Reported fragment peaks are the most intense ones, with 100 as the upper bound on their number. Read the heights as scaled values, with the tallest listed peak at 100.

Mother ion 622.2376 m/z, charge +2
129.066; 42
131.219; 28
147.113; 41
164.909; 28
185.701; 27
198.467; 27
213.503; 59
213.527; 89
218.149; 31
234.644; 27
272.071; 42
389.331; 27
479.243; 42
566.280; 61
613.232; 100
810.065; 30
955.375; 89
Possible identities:
  QC[+57.0215]NC[+57.0215]DSSSSAK: 99%
Modifications: carbamidomethylation on C2 and carbamidomethylation on C4 | Formula: C44H74N16O22S2 | Monoisotopic mass: 1242.4605 Da | Precursor error: +0.1 ppm | Intensity explained: 51% | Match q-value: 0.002 | From protein: Uncharacterized protein ces2b (ces2b, A0A8M9PZ17) | Organism: Danio rerio
Marked peaks:
- 147.11: y1
- 218.15: y2
- 479.24: y5
- 566.28: y6
- 955.38: y9
- 272.07: b2-NH3
- 613.23: precursor-H2O++

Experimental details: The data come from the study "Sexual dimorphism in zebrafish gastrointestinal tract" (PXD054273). The specimen is from Danio rerio. Digestion was done with trypsin. The peptide ions were fragmented by HCD; the mass spectrometer was Q Exactive HF.